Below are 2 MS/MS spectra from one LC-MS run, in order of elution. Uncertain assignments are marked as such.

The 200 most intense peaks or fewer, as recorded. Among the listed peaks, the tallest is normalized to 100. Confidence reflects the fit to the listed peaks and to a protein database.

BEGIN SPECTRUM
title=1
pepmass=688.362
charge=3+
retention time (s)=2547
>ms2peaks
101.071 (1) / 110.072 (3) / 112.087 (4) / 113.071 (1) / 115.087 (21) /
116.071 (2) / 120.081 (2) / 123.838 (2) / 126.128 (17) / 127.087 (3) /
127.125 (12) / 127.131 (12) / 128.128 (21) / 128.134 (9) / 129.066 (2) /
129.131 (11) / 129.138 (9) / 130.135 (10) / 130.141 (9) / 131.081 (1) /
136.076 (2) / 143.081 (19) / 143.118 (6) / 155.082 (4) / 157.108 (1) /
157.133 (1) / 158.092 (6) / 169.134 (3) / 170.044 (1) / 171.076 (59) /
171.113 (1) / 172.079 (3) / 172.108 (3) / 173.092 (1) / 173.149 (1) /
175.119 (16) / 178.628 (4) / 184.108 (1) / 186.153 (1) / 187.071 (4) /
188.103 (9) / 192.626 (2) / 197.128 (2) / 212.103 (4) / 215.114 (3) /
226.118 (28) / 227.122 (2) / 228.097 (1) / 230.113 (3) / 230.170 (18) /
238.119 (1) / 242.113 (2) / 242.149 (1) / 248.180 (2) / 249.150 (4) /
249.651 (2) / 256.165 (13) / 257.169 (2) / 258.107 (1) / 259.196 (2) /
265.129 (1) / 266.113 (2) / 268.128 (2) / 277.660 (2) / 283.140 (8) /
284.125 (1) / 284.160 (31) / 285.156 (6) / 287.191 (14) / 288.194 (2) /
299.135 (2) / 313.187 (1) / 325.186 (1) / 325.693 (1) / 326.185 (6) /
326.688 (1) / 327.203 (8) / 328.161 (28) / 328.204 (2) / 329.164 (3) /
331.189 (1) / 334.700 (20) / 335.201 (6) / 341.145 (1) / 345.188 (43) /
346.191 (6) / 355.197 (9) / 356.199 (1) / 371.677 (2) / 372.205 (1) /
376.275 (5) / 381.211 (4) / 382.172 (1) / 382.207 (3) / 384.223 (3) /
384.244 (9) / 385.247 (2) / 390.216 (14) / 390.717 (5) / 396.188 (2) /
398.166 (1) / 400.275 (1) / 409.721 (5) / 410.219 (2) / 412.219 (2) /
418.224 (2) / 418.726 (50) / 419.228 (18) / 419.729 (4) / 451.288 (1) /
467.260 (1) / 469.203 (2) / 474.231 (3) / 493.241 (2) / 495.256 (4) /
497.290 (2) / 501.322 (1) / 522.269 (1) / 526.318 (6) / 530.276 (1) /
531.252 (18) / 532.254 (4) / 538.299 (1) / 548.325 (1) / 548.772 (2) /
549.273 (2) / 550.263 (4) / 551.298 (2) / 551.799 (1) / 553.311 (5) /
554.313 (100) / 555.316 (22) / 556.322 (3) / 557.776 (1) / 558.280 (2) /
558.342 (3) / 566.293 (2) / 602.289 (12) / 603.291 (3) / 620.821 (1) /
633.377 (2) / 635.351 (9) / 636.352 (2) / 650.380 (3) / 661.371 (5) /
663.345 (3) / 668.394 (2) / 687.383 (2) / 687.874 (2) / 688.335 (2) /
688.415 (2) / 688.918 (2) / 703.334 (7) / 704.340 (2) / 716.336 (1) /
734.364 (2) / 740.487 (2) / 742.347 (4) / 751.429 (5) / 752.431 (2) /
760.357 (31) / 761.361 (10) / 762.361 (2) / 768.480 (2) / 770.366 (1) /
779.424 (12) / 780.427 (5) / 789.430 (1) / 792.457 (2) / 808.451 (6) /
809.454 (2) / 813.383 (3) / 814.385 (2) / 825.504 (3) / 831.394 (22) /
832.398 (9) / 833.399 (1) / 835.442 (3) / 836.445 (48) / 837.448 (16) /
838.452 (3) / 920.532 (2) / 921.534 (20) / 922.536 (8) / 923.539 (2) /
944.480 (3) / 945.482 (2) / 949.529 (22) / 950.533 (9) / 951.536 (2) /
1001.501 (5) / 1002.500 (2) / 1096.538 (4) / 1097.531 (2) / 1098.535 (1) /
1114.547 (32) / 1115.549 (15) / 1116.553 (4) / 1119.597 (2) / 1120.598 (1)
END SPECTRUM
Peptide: (+229.16)-GPP(+15.99)GPQGLP(+15.99)GLAGTAGEP(+15.99)GR (confidence 75%)
Measured neutral mass: 2062.064 Da
Labelled peaks:
175.119,y(1)
345.188,y(3)
474.231,y(4)
531.252,y(5)
602.289,y(6)
703.334,y(7)
760.357,y(8)
831.394,y(9)
944.480,y(10)
1001.501,y(11)
1114.547,y(12)
557.776,y(12)(2+)
287.191,b(1)
384.244,b(2)
497.290,b(3)
554.313,b(4)
779.424,b(6)
836.445,b(7)
949.529,b(8)
1119.597,b(10)
157.108,y(1)-H2O
158.092,y(1)-NH3
215.114,y(2)-NH3
328.161,y(3)-NH3
742.347,y(8)-H2O
371.677,y(8)-H2O(2+)
813.383,y(9)-H2O
1096.538,y(12)-H2O
548.772,y(12)-H2O(2+)
259.196,a(1)
526.318,a(4)
751.429,a(6)
808.451,a(7)
921.534,a(8)
127.087,GP-CO internal
129.066,AG internal
143.081,P(+15.99)G-CO internal
143.118,GL-CO internal
155.082,GP internal
171.076,P(+15.99)G internal
171.113,GL internal
173.092,TA internal
187.071,GE internal
212.103,AGT-H2O internal
226.118,PQ internal
230.113,AGT internal
242.149,GLA internal
258.107,AGE internal
268.128,PP(+15.99)G internal
283.140,GPQ internal
284.160,GLP(+15.99) internal
355.197,P(+15.99)GLA internal
396.188,P(+15.99)GPQ internal
412.219,QGLP(+15.99) internal
493.241,PP(+15.99)GPQ internal
550.263,PP(+15.99)GPQG internal
566.293,P(+15.99)GPQGL internal
101.071,Q immonium
112.087,R-NH3 immonium
230.170,tag ion
126.128,reporter ion
127.125,reporter ion
127.131,reporter ion
128.128,reporter ion
128.134,reporter ion
129.131,reporter ion
129.138,reporter ion
130.135,reporter ion
130.141,reporter ion
172.079,P(+15.99)G internal M+1
227.122,PQ internal M+1
288.194,b(1) M+1
329.164,y(3)-NH3 M+1
346.191,y(3) M+1
356.199,P(+15.99)GLA internal M+1
385.247,b(2) M+1
532.254,y(5) M+1
549.273,y(12)-H2O(2+) M+1
555.316,b(4) M+1
556.322,b(4) M+2
558.280,y(12)(2+) M+1
603.291,y(6) M+1
704.340,y(7) M+1
752.431,a(6) M+1
761.361,y(8) M+1
762.361,y(8) M+2
780.427,b(6) M+1
809.454,a(7) M+1
814.385,y(9)-H2O M+1
832.398,y(9) M+1
833.399,y(9) M+2
837.448,b(7) M+1
838.452,b(7) M+2
922.536,a(8) M+1
923.539,a(8) M+2
945.482,y(10) M+1
950.533,b(8) M+1
951.536,b(8) M+2
1002.500,y(11) M+1
1097.531,y(12)-H2O M+1
1098.535,y(12)-H2O M+2
1115.549,y(12) M+1
1116.553,y(12) M+2
1120.598,b(10) M+1

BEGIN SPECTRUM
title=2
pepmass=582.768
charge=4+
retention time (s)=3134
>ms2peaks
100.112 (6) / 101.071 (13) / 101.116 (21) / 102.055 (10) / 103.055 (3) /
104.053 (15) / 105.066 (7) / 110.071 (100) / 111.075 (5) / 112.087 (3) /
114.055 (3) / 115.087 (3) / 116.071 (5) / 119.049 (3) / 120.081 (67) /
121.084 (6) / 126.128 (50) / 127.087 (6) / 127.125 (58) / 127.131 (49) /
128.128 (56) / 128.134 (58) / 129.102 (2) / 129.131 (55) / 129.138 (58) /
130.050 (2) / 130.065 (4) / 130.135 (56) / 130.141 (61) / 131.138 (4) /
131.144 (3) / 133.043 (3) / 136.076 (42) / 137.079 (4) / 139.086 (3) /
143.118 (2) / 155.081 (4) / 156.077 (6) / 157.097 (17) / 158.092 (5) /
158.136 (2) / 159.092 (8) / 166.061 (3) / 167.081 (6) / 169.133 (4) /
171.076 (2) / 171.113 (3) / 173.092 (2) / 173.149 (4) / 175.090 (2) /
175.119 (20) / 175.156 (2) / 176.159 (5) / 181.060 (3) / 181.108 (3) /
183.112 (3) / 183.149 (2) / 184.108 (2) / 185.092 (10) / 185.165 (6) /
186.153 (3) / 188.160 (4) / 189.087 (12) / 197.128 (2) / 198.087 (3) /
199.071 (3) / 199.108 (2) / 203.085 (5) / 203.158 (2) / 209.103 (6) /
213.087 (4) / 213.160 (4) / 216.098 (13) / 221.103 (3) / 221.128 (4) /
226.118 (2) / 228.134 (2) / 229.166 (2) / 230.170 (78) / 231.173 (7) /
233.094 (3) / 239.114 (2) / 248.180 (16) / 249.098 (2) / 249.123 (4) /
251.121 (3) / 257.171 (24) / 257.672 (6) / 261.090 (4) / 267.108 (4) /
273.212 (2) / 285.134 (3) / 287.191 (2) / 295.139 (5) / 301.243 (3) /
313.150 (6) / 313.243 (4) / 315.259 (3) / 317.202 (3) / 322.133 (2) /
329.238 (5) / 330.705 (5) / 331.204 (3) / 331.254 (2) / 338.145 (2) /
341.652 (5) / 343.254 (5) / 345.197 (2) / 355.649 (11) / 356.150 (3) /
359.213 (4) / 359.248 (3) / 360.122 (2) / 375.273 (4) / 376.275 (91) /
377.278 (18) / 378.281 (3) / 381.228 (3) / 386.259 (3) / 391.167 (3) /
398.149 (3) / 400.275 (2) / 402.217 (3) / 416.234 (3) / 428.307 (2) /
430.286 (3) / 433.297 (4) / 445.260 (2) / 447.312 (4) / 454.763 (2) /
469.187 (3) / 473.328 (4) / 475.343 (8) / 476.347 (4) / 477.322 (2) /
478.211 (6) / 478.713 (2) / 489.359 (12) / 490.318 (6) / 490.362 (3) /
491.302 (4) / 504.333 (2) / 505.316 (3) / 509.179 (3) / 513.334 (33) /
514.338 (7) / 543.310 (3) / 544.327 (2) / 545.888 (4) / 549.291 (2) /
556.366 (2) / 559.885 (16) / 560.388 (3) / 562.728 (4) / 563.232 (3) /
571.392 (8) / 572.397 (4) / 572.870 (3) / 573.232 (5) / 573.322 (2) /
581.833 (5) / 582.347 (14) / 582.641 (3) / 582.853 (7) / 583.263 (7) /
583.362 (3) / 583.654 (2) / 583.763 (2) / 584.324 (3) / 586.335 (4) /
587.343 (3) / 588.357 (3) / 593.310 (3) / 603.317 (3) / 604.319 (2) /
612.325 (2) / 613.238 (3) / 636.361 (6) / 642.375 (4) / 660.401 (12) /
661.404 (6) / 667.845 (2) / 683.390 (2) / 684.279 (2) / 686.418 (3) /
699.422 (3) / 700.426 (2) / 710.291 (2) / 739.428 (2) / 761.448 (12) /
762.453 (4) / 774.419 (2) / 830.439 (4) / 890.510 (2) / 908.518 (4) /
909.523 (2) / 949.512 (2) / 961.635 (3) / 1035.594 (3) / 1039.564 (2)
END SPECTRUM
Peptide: PSQMEHAM(+15.99)ETMMFTFHK(+229.16) (confidence 35%) / PSQMEHAMETM(+15.99)MFTFHK(+229.16) (confidence 30%) / PSQMEHAMETMM(+15.99)FTFHK(+229.16) (confidence 30%)
Positional isomers that this scan does not fully resolve.
Measured neutral mass: 2327.043 Da
Labelled peaks, assuming the first:
376.275,y(1)
513.334,y(2)
257.171,y(2)(2+)
660.401,y(3)
330.705,y(3)(2+)
761.448,y(4)
381.228,y(4)(2+)
908.518,y(5)
454.763,y(5)(2+)
1039.564,y(6)
185.092,b(2)
313.150,b(3)
573.232,b(5)
710.291,b(6)
355.649,b(6)(2+)
391.167,b(7)(2+)
359.248,y(1)-NH3
890.510,y(5)-H2O
167.081,b(2)-H2O
295.139,b(3)-H2O
157.097,a(2)
181.108,HA-CO internal
198.087,SQ-H2O internal
209.103,HA internal
216.098,SQ internal
221.128,FT-CO internal
233.094,TM internal
239.114,EH-CO internal
249.098,EH-H2O internal
249.123,FT internal
261.090,ME internal
267.108,EH internal
285.134,FH internal
338.145,EHA internal
398.149,MEH internal
469.187,MEHA internal
101.071,Q immonium
102.055,E immonium
104.053,M immonium
110.071,H immonium
120.081,F immonium
230.170,tag ion
126.128,reporter ion
127.125,reporter ion
127.131,reporter ion
128.128,reporter ion
128.134,reporter ion
129.131,reporter ion
129.138,reporter ion
130.135,reporter ion
130.141,reporter ion
131.138,reporter ion
131.144,reporter ion
111.075,H immonium M+1
121.084,F immonium M+1
231.173,tag ion M+1
257.672,y(2)(2+) M+1
331.204,y(3)(2+) M+1
356.150,b(6)(2+) M+1
377.278,y(1) M+1
378.281,y(1) M+2
514.338,y(2) M+1
661.404,y(3) M+1
762.453,y(4) M+1
909.523,y(5) M+1

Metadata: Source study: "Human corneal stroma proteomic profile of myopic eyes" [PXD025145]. This sample is of Homo sapiens origin. Sample details: run type: fraction series; material: corneal stroma tissue (surgical lenticule); clinical group: myopia; tmt channels: low myopia (3 pools) and high myopia (3 pools); fraction: fraction 8. Cleaved with trypsin. The peptide ions were fragmented by HCD; the mass spectrometer was Q Exactive.